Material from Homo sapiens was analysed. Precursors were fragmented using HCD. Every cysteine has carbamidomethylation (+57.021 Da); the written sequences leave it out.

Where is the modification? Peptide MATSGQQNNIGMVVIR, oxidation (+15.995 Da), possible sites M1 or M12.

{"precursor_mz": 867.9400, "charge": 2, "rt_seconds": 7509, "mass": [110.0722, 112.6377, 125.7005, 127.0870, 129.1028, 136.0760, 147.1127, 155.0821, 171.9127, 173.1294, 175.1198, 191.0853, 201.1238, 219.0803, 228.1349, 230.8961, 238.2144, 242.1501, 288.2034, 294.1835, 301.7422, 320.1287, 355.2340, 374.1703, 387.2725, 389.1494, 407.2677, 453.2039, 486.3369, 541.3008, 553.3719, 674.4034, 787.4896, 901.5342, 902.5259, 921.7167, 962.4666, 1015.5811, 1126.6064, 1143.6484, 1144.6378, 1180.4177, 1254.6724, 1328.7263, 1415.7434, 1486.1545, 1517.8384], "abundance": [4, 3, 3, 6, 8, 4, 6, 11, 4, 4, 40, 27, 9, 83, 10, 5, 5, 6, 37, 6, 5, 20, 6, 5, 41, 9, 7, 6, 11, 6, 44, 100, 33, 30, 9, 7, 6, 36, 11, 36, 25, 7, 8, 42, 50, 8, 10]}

Placement on M1 fits b2+ at 219.0803, y6+ at 674.4034 and y13+ at 1415.7434; placement on M12 does not. Assigned site M1: M(ox)ATSGQQNNIGMVVIR.

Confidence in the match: 99%
Assignments: b2-CH4SO+ at 155.08; y1+ at 175.12; a2+ at 191.09; b2+ at 219.08; int(NI) at 228.13; y2+ at 288.20; b3+ at 320.13; int(TSGQ) at 374.17; y3+ at 387.27; b4-H2O+ at 389.15; y4+ at 486.34; y6+ at 674.40; y7+ at 787.49; y8+ at 901.53; y9+ at 1015.58; y10-NH3+ at 1126.61; y10+ at 1143.65; y11-NH3+ at 1254.67; y12+ at 1328.73; y13+ at 1415.74